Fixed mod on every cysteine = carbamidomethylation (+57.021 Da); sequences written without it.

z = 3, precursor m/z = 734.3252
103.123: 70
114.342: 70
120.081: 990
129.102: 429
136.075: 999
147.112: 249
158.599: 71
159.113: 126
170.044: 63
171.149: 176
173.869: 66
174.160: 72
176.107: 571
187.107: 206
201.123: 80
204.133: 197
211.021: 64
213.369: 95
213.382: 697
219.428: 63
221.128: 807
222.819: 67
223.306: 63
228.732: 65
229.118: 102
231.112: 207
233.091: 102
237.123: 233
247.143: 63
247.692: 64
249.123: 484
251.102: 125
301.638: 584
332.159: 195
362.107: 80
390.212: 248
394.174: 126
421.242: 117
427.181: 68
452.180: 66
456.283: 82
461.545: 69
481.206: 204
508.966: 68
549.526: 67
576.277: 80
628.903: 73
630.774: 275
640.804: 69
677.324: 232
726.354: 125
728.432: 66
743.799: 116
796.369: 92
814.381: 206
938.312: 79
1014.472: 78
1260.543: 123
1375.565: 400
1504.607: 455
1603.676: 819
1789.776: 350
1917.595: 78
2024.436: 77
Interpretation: FTYSVVEDGCTQHTGEWGK [0.99]
Calculated mass: 2199.9531 Da
Precursor error: +0.3 ppm
Bonds covered: 12 of 18
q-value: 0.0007
Precursor neutral mass: 2199.954 Da
Residues the ladder does not order: F1-T2, S4-V5, G9-Q12, G15-E16
What each peak is: y1 +K at 147.112; y2 +G at 204.133; y3 +W at 390.212; y5 +GE at 576.277; y6 +T at 677.324; y7 +H at 814.381; y11 at 1260.543; y11^2+ at 630.774; y12 +D at 1375.565; y13 +E at 1504.607; y14 +V at 1603.676; y16 +SV at 1789.776; b2 +FT at 249.123; y1-18 at 129.102; y2-17 at 187.107; y7-18 at 796.369; y13-18^2+ at 743.799; b2-18 at 231.112; b3-18 at 394.174; b4-18 at 481.206; a2 at 221.128; int VE-28 at 201.123; int VE at 229.118; int YS-18 at 233.091; int YS at 251.102; imm F at 120.081; imm Y at 136.075

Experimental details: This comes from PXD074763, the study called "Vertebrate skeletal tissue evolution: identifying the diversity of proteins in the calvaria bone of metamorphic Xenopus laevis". The origin of the sample is Xenopus laevis. Sample details: material: calvaria bone (frontoparietal); time: stage NF60 (metamorphic tadpole). Proteins were cut into peptides with trypsin. Tandem mass spectra were obtained on Q Exactive HF-X. The software merged each recognised isotope cluster into one peak at charge 1.